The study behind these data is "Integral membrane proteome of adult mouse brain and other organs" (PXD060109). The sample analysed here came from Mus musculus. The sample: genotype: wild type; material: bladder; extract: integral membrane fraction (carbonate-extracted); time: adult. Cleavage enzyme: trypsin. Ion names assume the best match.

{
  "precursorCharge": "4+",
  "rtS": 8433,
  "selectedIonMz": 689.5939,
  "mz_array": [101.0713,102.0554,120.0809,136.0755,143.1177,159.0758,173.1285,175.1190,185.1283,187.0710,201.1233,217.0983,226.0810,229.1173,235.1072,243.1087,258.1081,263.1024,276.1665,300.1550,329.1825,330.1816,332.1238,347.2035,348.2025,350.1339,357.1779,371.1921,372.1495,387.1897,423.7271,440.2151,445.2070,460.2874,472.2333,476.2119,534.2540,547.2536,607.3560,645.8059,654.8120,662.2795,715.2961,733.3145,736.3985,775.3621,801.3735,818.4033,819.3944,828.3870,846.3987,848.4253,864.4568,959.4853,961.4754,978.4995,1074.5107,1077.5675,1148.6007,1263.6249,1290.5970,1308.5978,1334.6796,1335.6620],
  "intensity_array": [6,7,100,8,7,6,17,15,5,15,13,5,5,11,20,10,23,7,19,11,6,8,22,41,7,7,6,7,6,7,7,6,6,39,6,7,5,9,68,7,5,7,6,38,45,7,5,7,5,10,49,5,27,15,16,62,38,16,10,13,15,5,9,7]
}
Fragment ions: y(1)+ = 175.1190, y(2)+ = 276.1665, y(3)+ = 347.2035, y(4)+ = 460.2874, y(5)+ = 607.3560, y(6)+ = 736.3985, y(7)+ = 864.4568, y(8)+ = 978.4995, y(9)+ = 1077.5675, y(10)+ = 1148.6007, y(11)+ = 1263.6249, y(12)+ = 1334.6796, b(5)+ = 476.2119, b(6)+ = 547.2536, b(8)+ = 733.3145, b(9)+ = 846.3987, b(10)+ = 959.4853, b(11)+ = 1074.5107, b(13)+ = 1308.5978, y(7)-H2O++ = 423.7271, y(8)-NH3+ = 961.4754, b(9)-H2O+ = 828.3870, b(13)-H2O+ = 1290.5970, a(9)+ = 818.4033, int(GE-CO) = 159.0758, int(SL-CO) = 173.1285, int(LA) = 185.1283, int(GE) = 187.0710, int(SL) = 201.1233, int(FS-H2O) = 217.0983, int(LD) = 229.1173, int(FS) = 235.1072, int(NQ) = 243.1087, int(QE) = 258.1081, int(DF) = 263.1024, int(GEL) = 300.1550, int(DFS-H2O) = 332.1238, int(DFS) = 350.1339, int(ADAV) = 357.1779, int(AGEL) = 371.1921, int(NQE) = 372.1495, int(SLAD) = 387.1897, Imm-Q = 101.0713, Imm-E = 102.0554, Imm-F = 120.0809, Imm-Y = 136.0755
Leading candidate: APSYGAGELLDFSLADAVNQEFLATR
Posterior probability: 99%
Chemical formula: C123H187N31O41 | Calculated mass: 2754.3501 Da | Precursor mass error: -1.3 ppm | Explained intensity: 89% | Cleavages seen: 19 of 25 | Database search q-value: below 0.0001 | Protein's organism: Mus musculus | Residues whose order the peaks leave open: A1-G5, G7-E8, F12-S13